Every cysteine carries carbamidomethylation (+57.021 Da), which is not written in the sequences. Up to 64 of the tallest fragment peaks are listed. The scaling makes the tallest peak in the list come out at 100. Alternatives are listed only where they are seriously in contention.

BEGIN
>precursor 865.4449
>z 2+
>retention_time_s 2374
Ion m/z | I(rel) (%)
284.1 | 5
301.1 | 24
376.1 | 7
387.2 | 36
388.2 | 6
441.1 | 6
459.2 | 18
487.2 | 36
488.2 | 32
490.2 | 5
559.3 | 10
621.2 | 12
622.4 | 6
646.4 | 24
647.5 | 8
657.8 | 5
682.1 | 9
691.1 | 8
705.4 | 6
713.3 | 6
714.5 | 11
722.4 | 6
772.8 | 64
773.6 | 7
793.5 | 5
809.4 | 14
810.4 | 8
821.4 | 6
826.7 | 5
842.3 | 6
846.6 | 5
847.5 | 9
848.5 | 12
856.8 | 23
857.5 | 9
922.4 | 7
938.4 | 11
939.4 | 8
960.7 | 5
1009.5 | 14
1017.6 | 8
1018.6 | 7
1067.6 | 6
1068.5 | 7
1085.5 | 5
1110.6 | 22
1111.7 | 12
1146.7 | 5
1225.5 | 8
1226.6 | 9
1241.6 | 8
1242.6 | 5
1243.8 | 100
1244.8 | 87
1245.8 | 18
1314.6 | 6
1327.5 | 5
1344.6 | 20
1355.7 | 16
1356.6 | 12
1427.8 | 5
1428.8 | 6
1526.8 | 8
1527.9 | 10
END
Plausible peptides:
#1 ADYHPEGASTTLALVGK, 99%
Mods: none | Calculated mass: 1728.8683 Da | Precursor mass error: +4.0 ppm | Matched intensity: 47%
Fragment ions: y13 (1243.8); y13 M+1 (1244.8); y15++ (772.8); b4 or y5 (487.2); parent-H2O++ (856.8); a4 (459.2); b14++ (714.5); y13-NH3 or b12-NH3 (1226.6); y14-H2O++ (682.1); y11 (1017.6); b12-H2O (1225.5); y14++ (691.1); y11 M+1 (1018.6); b6 (713.3); b13 (1314.6); b14 M+1 (1428.8); b14 (1427.8); y10 (960.7); y12 (1146.7)

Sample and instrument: This sample is of Cutibacterium granulosum DSM 20700 origin. Peptides were generated by digestion with trypsin. Measured on Orbitrap Fusion Lumos (CID). Fragment m/z values are accurate only to about 0.5.